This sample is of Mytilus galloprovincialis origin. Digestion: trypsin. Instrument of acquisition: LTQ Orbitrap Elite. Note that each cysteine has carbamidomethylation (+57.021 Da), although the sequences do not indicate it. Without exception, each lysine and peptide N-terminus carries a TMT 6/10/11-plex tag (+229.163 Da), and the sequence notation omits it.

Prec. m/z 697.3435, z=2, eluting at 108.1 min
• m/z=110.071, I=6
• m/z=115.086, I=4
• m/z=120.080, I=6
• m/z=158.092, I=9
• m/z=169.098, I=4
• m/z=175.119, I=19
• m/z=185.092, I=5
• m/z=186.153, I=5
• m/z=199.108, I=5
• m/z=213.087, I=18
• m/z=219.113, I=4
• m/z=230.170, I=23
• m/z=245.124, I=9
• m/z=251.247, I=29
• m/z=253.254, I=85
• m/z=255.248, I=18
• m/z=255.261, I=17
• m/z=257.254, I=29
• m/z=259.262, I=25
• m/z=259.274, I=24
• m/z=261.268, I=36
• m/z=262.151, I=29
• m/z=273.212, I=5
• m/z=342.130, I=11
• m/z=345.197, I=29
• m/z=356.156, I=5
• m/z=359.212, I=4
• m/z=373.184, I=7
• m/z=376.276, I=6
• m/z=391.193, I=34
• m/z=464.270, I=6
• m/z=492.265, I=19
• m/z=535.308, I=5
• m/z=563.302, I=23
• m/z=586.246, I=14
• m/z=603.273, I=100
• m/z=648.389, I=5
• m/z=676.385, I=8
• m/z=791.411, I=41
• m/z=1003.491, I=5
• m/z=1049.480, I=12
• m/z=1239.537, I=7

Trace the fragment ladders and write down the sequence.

Precursor record: m/z 697.3435 | charge 2+ | neutral mass 1392.672 Da.

y series, C-terminal end first, starting from the mass of water plus a proton (19.018):
y1 175.119: +156.101 = R
y2 262.151: +87.032 = S
y3 391.193: +129.042 = E
y5 603.273: +212.080 = a gap that fits D + P (order open)
y? 1049.480: +446.207 = a gap that this step does not resolve
The whole peptide (MH+) lies 344.20 above the last y ion, matching D with the terminal +229.16

Reading from the N-terminal end, the b series starts at a proton (1.007):
b1 345.197: +344.190 = D with the terminal +229.16
b2 492.265: +147.068 = F
b3 563.302: +71.037 = A
b4 676.385: +113.083 = L/I
b5 791.411: +115.026 = D
b7 1003.491: +212.080 = a gap that fits D + P (order open)
Final b -> MH+ less water: 372.18 = tentatively W + W

From these steps alone: DFALD[212.080 Da]ESR. Leu and Ile weigh the same, so both are written L.

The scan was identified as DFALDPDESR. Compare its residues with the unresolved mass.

- PD: calculated 212.080, observed 212.080
Calculated mass 1392.672 Da; observed 1392.672 Da.

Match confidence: almost certain, 99%
Assigned peaks:
* 603.273 = y5
* 791.411 = b5
* 391.193 = y3
* 262.151 = y2
* 345.197 = b1
* 563.302 = b3
* 230.170 = intact tag
* 175.119 = y1
* 492.265 = b2
* 213.087 = DP internal
* 586.246 = y5-NH3
* 1049.480 = y9
* 342.130 = PDE internal
* 158.092 = y1-NH3
* 245.124 = y2-NH3
* 676.385 = b4
* 373.184 = y3-H2O
* 464.270 = a2
* 120.080 = Imm-F
* 1003.491 = b7
* 535.308 = a3
* 185.092 = DP-CO internal
* 648.389 = a4
* 219.113 = FA internal